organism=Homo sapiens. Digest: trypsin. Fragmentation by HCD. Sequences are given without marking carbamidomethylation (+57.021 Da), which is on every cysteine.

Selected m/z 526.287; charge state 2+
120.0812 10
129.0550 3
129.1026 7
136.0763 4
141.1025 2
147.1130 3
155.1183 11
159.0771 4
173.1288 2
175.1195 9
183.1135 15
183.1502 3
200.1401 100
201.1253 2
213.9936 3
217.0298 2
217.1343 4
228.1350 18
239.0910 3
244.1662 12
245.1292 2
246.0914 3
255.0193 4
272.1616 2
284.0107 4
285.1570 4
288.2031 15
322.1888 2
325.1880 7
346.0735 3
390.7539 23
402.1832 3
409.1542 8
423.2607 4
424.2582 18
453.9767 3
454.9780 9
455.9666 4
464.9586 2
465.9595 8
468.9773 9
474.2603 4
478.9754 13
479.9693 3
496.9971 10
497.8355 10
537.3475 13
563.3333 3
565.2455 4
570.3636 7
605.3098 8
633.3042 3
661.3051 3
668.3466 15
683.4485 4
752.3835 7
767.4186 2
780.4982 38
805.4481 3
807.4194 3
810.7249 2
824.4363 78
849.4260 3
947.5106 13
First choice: NIGVMNYLK [probable]
Molecular formula: C47H78N12O13S | Theoretical neutral mass: 1050.5532 Da | Backbone bonds with an ion: 5 of 8 | Taxon: Homo sapiens | Residues whose order the peaks leave open: N1-I2, M5-N6, Y7-L8
Explained peaks:
129.10  y1-H2O
136.08  immonium Y
147.11  y1
200.14  a2
228.14  b2
285.16  b3
402.18  int GVMN
409.15  int MNY
423.26  y3
668.35  y5
767.42  y6
824.44  y7